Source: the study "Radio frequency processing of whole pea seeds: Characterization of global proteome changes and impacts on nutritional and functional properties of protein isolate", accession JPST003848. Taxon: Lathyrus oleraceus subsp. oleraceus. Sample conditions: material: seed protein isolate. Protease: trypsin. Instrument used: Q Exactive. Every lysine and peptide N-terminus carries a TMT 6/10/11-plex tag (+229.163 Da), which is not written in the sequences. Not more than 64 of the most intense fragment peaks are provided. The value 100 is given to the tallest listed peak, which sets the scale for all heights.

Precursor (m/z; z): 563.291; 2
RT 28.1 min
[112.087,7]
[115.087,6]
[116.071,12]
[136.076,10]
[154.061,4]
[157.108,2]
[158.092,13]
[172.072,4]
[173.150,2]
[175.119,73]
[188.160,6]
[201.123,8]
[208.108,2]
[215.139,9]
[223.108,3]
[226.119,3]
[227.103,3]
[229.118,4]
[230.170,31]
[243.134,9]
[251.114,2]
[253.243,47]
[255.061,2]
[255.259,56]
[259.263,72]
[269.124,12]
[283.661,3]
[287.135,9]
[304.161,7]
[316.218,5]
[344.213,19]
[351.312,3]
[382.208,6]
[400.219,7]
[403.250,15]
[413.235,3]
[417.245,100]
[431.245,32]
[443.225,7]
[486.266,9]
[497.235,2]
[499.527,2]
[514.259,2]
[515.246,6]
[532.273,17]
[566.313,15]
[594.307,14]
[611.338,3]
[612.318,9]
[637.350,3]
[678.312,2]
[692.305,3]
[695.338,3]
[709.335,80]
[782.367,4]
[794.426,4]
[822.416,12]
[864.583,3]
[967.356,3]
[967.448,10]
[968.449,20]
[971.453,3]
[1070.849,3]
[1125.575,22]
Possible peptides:
1. NSYN[Deamidated]LER [firm, 99%]
Modified residues: deamidation on N4; Elemental formula: C45[13C]4H77N12[15N]O17; Cleavages seen: 6 of 6
Peak labels: 175.119 y1 +R, 304.161 y2 +E, 417.245 y3 +L, 532.273 y4 +N[Deamidated], 695.338 y5 +Y, 782.367 y6 +S, 344.213 b1 +N, 431.245 b2 +S, 594.307 b3 +Y, 709.335 b4 +N[Deamidated], 822.416 b5 +L, 157.108 y1-H2O, 158.092 y1-NH3, 287.135 y2-NH3, 400.219 y3-NH3, 514.259 y4-H2O, 515.246 y4-NH3, 678.312 y5-NH3, 413.235 b2-H2O, 692.305 b4-NH3, 316.218 a1, 403.250 a2, 566.313 a3, 794.426 a5, 1125.575 prec, 201.123 internal-N[Deamidated]L-CO, 215.139 internal-LE-CO, 229.118 internal-N[Deamidated]L, 243.134 internal-LE, 112.087 imm R-NH3, 136.076 imm Y, 230.170 whole tag